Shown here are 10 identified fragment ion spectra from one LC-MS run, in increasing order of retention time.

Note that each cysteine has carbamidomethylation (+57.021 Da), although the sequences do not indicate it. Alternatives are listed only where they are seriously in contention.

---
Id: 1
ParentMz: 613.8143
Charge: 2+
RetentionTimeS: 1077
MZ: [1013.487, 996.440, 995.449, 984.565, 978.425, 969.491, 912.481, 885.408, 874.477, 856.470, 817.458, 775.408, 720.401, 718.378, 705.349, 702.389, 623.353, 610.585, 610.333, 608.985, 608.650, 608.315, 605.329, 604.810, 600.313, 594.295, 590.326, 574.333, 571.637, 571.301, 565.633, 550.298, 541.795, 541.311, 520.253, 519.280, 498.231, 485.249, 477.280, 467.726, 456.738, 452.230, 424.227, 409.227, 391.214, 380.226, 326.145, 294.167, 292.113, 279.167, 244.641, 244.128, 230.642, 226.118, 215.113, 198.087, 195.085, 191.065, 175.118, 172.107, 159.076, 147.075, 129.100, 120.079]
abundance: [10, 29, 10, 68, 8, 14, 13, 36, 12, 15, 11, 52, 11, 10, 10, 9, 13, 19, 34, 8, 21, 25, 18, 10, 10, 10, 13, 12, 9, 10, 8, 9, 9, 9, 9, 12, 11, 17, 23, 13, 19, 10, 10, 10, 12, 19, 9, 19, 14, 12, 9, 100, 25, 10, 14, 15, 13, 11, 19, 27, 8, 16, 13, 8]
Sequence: SGIGHGQASSAVR
Chance of being right: 0.99
Close rivals: none
Modifications: none | Chemical formula: C49H83N19O18 | Error: -1.9 ppm | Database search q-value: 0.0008 | Organism: Homo sapiens
Fragment assignments: 175.118 [y1]; 452.230 [b5]; 456.738 [y9^2]; 485.249 [y10^2]; 519.280 [y5]; 541.795 [y11^2]; 590.326 [y6]; 604.810 [precursor-18^2]; 718.378 [y7]; 775.408 [y8]; 912.481 [y9]; 969.491 [y10]
Likely interfering peptide: KPQGPPPPGKPQ [z=2] - 244.128 [y2]; 623.353 [y6]; 817.458 [y8]; 856.470 [b9]; 874.477 [y9]; 984.565 [b10]

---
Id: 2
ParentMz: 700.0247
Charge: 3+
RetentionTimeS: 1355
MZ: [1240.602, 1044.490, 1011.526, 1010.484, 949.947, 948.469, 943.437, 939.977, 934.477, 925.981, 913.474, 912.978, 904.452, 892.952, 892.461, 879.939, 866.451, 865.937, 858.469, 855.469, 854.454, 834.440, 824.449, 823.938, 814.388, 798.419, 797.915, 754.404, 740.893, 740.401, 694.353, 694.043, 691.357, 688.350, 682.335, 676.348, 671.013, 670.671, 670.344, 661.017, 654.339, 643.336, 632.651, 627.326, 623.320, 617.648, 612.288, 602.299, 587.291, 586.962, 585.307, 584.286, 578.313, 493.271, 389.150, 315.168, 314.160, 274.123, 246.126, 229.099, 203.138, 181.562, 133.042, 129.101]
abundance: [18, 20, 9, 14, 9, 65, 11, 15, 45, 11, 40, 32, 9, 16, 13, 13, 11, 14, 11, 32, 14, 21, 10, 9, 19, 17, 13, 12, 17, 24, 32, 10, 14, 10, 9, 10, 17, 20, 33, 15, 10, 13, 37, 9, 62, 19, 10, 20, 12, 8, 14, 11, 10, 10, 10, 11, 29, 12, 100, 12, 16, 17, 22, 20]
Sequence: CLDGKRKPVTEARSCHLA
Chance of being right: 0.90
Close rivals: none
Modifications: only the fixed ones | Chemical formula: C86H148N30O27S2 | Error: -2.3 ppm | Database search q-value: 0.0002 | Organism: Homo sapiens
Fragment assignments: 133.042 [a1]; 203.138 [y2]; 246.126 [a2]; 274.123 [b2]; 389.150 [b3]; 578.313 [b10^2]; 612.288 [y11-17^2]; 676.348 [y12-17^2]; 694.353 [precursor-17^3]; 754.404 [y13-17^2]; 814.388 [y7]; 855.469 [y15^2]; 858.469 [b7]; 879.939 [b15^2]; 904.452 [y16-17^2]; 912.978 [y16^2]; 913.474 [y16^2 iso1]; 943.437 [y8]; 948.469 [b16^2]; 1044.490 [y9]; 1240.602 [y11]

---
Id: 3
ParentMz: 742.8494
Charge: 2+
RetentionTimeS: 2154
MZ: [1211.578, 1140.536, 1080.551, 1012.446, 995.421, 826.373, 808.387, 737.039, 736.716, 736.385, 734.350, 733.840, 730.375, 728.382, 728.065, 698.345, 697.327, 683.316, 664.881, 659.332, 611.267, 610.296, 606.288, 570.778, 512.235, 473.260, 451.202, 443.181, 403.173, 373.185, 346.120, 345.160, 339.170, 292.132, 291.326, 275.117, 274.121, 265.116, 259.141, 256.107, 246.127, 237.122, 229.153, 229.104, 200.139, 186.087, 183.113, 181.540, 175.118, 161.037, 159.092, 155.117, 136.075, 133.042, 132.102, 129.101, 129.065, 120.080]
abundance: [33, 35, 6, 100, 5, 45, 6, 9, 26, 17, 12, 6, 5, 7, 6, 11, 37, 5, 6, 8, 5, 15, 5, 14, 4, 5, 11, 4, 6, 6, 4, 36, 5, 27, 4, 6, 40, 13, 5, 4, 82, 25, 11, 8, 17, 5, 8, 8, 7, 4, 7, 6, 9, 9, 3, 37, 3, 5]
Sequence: CLAKWESGYNTR
Chance of being right: 0.99
Close rivals: none
Modifications: only the fixed ones | Chemical formula: C64H97N19O20S | Error: -2.4 ppm | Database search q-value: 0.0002 | Organism: Homo sapiens
Fragment assignments: 133.042 [a1]; 136.075 [immonium Y]; 159.092 [immonium W]; 175.118 [y1]; 200.139 [internal AK]; 246.127 [a2]; 256.107 [b2-18]; 259.141 [y2-17]; 274.121 [b2]; 345.160 [b3]; 373.185 [y3-17]; 473.260 [b4]; 570.778 [y9^2]; 606.288 [y10^2]; 610.296 [y5]; 659.332 [b5]; 697.327 [y6]; 733.840 [precursor-18^2]; 734.350 [precursor-17^2]; 826.373 [y7]; 995.421 [y8-17]; 1012.446 [y8]; 1140.536 [y9]; 1211.578 [y10]

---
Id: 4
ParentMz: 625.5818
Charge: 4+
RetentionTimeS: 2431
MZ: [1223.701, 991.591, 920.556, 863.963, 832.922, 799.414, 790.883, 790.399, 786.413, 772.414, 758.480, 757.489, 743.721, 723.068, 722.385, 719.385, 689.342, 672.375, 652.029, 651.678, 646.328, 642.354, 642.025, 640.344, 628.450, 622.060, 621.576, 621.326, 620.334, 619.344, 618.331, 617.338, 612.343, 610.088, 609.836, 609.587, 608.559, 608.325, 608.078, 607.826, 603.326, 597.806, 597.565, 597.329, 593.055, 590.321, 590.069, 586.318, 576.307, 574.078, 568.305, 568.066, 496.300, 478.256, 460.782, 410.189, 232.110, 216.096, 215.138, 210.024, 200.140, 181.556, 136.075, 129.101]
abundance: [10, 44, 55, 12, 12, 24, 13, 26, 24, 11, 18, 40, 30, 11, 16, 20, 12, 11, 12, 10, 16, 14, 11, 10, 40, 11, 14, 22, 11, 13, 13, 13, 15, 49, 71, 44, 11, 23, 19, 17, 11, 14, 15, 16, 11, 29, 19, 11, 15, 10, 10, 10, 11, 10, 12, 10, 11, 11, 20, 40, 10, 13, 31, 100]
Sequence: AAKM[Oxidation]EVKKCVDTMAYEKRVLI
Chance of being right: 0.99
Close rivals: none
Modifications: oxidation on M4 | Chemical formula: C108H187N29O32S3 | Error: -3.1 ppm | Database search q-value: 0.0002 | Organism: Homo sapiens
Fragment assignments: 136.075 [immonium Y]; 460.782 [y7^2]; 496.300 [y8^2]; 607.826 [y20^4]; 608.078 [y20^4 iso1]; 608.325 [y20^4 iso2]; 609.587 [precursor-64^4]; 609.836 [precursor-64^4 iso1]; 610.088 [precursor-64^4 iso2]; 612.343 [y10^2]; 618.331 [a6]; 621.326 [precursor-17^4]; 621.576 [precursor-17^4 iso1]; 628.450 [y5]; 646.328 [b6]; 689.342 [b12^2]; 719.385 [y12^2]; 743.721 [y18^3]; 757.489 [y6]; 786.413 [y19^3]; 790.399 [b14^2]; 790.883 [y13-17^2]; 799.414 [y13^2]; 920.556 [y7]; 991.591 [y8]; 1223.701 [y10]

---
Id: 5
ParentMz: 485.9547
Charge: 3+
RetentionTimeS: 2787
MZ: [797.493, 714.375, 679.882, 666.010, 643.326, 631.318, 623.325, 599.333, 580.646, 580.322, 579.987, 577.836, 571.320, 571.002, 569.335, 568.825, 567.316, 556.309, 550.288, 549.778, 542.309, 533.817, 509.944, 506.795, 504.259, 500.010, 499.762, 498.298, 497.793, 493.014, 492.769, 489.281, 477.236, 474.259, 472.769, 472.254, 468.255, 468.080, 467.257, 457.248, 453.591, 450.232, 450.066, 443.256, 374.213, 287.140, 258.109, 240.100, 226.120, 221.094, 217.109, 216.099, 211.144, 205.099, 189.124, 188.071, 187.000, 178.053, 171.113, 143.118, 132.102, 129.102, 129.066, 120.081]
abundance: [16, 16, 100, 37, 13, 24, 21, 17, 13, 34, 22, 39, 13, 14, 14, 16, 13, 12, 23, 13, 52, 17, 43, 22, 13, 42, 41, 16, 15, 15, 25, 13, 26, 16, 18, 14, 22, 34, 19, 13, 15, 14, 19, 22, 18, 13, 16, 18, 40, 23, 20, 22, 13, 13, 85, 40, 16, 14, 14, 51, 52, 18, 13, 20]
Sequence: EGKKLVAASQAALGL
Chance of being right: 0.99
Close rivals: none
Modifications: none | Chemical formula: C64H114N18O20 | Error: -2.3 ppm | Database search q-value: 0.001 | Organism: Homo sapiens
Fragment assignments: 132.102 [y1]; 171.113 [y2-18]; 189.124 [y2]; 443.256 [b4]; 497.793 [b10-18^2]; 498.298 [b10-18^2 iso1]; 506.795 [b10^2]; 542.309 [b11^2]; 568.825 [b12-18^2]; 577.836 [b12^2]; 797.493 [b8]

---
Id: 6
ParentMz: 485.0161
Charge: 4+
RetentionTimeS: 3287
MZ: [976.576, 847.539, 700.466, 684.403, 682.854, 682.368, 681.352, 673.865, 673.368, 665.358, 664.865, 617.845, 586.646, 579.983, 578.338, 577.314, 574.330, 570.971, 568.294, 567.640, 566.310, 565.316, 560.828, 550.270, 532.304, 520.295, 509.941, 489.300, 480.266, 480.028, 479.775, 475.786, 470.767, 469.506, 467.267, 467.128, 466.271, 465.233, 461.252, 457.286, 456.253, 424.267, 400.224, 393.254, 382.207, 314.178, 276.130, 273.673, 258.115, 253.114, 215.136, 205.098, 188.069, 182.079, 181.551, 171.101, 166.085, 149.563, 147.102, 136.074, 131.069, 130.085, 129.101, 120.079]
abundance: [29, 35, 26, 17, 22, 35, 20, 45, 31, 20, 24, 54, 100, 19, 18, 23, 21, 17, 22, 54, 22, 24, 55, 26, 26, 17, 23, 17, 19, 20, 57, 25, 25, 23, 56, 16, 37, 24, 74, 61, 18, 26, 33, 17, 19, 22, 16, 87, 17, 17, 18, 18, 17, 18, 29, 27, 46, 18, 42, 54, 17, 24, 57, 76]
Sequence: GKQFIENGSEFAQKLLK
Chance of being right: 0.99
Close rivals: none
Modifications: none | Chemical formula: C88H141N23O26 | Error: -3.4 ppm | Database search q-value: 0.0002 | Organism: Homo sapiens
Fragment assignments: 120.079 [immonium F]; 129.101 [y1-18]; 130.085 [y1-17]; 314.178 [b3]; 424.267 [y7^2]; 461.252 [b4]; 532.304 [y9^2]; 560.828 [y10^2]; 574.330 [b5]; 617.845 [y11^2]; 673.368 [y12-18^2]; 673.865 [y12-18^2 iso1]; 682.368 [y12^2]; 700.466 [y6]; 847.539 [y7]; 976.576 [y8]

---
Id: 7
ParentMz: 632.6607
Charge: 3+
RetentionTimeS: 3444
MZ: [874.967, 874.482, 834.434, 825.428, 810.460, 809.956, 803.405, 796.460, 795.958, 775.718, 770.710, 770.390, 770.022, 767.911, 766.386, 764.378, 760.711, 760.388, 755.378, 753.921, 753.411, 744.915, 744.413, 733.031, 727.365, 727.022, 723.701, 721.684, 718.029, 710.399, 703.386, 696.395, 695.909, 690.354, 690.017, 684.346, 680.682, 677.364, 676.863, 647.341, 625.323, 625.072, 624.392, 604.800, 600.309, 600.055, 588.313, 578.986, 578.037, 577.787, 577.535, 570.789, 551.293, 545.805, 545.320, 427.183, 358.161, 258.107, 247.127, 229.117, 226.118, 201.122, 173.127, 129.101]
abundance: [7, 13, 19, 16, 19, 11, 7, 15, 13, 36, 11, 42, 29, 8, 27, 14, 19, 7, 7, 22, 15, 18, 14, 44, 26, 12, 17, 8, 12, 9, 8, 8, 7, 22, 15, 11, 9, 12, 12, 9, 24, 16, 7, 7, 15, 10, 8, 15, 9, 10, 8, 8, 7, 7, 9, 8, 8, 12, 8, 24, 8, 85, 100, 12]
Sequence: DLESVGKGAVHDVKDVLD
Chance of being right: 0.90
Close rivals: none
Modifications: none | Chemical formula: C81H134N22O30 | Error: -1.8 ppm | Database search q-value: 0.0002 | Organism: Homo sapiens
Fragment assignments: 201.122 [a2]; 229.117 [b2]; 247.127 [y2]; 358.161 [b3]; 427.183 [b4-18]; 604.800 [b12^2]; 676.863 [y13^2]; 677.364 [y13^2 iso1]; 825.428 [b16^2]; 834.434 [y16^2]

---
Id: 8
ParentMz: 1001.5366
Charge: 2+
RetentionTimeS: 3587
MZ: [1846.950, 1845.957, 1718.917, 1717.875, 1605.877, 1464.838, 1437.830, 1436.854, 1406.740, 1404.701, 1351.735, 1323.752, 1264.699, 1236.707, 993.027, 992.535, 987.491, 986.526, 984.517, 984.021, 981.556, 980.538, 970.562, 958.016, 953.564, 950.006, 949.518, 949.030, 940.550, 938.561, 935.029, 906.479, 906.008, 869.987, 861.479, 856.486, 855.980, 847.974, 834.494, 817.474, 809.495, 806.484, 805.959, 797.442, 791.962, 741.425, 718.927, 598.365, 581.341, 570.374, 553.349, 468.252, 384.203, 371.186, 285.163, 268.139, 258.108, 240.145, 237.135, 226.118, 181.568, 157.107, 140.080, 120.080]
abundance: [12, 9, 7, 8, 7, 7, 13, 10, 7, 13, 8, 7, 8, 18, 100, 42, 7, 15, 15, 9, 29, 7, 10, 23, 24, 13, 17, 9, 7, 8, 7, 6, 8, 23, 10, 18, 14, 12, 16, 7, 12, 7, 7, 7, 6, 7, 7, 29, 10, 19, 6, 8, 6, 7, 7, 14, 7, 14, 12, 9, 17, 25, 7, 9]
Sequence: RQLSLPRFPSVSLQEASS
Chance of being right: 0.90
Close rivals: none
Modifications: none | Chemical formula: C87H144N26O28 | Error: -2.8 ppm | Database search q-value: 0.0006 | Organism: Homo sapiens
Fragment assignments: 120.080 [immonium F]; 258.108 [internal QE]; 268.139 [b2-17]; 285.163 [b2]; 468.252 [b4-17]; 581.341 [b5-17]; 598.365 [b5]; 741.425 [b13^2]; 834.494 [b7-17]; 861.479 [b15-17^2]; 869.987 [b15^2]; 949.030 [b17^2]; 981.556 [b8-17]; 992.535 [precursor-18^2]; 993.027 [precursor-17^2]; 1264.699 [b11-17]; 1351.735 [b12-17]; 1404.701 [y13]; 1464.838 [b13-17]; 1717.875 [y16]; 1845.957 [y17]; 1846.950 [y17 iso1]

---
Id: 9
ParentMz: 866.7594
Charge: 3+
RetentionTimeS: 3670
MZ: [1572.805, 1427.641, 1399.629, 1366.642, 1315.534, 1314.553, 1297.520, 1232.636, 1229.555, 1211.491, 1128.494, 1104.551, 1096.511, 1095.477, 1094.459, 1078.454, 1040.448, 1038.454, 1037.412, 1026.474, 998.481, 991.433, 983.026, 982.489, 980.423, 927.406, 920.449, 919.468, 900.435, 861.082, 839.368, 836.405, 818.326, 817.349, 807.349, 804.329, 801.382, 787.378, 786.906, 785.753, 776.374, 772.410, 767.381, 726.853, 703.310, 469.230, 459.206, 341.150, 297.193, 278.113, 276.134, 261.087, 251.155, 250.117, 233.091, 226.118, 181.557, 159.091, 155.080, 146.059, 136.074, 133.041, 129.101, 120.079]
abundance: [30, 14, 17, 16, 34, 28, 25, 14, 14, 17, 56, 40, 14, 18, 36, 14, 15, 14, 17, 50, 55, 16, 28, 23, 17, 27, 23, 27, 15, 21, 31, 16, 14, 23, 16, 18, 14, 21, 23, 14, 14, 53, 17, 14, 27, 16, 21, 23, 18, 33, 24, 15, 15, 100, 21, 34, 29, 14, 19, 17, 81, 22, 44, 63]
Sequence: ARFFSASCVPGADKGQFPNLCRL
Chance of being right: 0.90
Close rivals: none
Modifications: only the fixed ones | Chemical formula: C114H176N34O32S2 | Error: -2.6 ppm | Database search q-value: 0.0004 | Organism: Homo sapiens
Fragment assignments: 120.079 [immonium F]; 133.041 [immonium C(cam)]; 226.118 [internal PGA]; 767.381 [b7]; 772.410 [y6]; 776.374 [b15^2]; 786.906 [y14^2]; 861.082 [precursor-17^3]; 919.468 [y7]; 927.406 [b8]; 998.481 [a9]; 1026.474 [b9]; 1104.551 [y9]; 1232.636 [y10]; 1366.642 [b13]; 1572.805 [y14]

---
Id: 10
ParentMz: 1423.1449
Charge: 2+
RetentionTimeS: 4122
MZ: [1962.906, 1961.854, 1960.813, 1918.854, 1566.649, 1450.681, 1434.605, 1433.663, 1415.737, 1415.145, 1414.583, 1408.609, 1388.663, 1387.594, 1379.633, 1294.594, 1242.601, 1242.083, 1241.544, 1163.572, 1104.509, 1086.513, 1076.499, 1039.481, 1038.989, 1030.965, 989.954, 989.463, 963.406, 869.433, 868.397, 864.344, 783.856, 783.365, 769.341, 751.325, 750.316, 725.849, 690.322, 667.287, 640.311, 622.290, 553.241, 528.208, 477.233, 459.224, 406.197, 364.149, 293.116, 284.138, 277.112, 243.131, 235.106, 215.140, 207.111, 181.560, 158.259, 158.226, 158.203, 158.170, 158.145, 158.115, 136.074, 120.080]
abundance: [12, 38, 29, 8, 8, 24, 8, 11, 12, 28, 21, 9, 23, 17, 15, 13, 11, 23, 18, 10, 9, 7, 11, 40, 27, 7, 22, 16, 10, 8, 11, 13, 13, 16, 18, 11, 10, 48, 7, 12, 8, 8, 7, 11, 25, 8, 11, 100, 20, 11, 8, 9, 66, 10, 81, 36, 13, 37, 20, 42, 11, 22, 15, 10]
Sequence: SFEIYEVPWEDRMSLVNSRCQEA
Chance of being right: 0.99
Close rivals: none
Modifications: only the fixed ones | Chemical formula: C123H185N33O41S2 | Error: -3.3 ppm | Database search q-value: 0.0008 | Organism: Homo sapiens
Fragment assignments: 120.080 [immonium F]; 136.074 [immonium Y]; 207.111 [a2]; 235.106 [b2]; 284.138 [internal PW]; 364.149 [b3]; 406.197 [internal EIY]; 459.224 [b4-18]; 477.233 [b4]; 528.208 [internal PWED]; 622.290 [b5-18]; 725.849 [y12^2]; 750.316 [y6]; 751.325 [b6-18]; 769.341 [b6]; 783.365 [y13^2]; 868.397 [b7]; 989.463 [y16^2]; 1038.989 [y17^2]; 1039.481 [b17-18^2]; 1076.499 [y9]; 1241.544 [b20-17^2]; 1294.594 [y11]; 1379.633 [y22^2]; 1433.663 [y12-17]; 1450.681 [y12]

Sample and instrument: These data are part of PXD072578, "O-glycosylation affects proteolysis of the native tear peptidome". Species: Homo sapiens. Tear proteins reduced (DTT) and alkylated (IAA), passed through 10 kDa filter; filtrate peptides desalted on Strata-X SPE; nanoLC on Ultimate3000 with Orbitrap Eclipse, HCD-product-dependent ETD/EThcD; Byonic search. Recorded for this sample: material: tear fluid; extract: endogenous peptides (10 kDa filtrate). The spectra come from peptides that were not subjected to protease digestion. Instrument: Orbitrap Eclipse, HCD.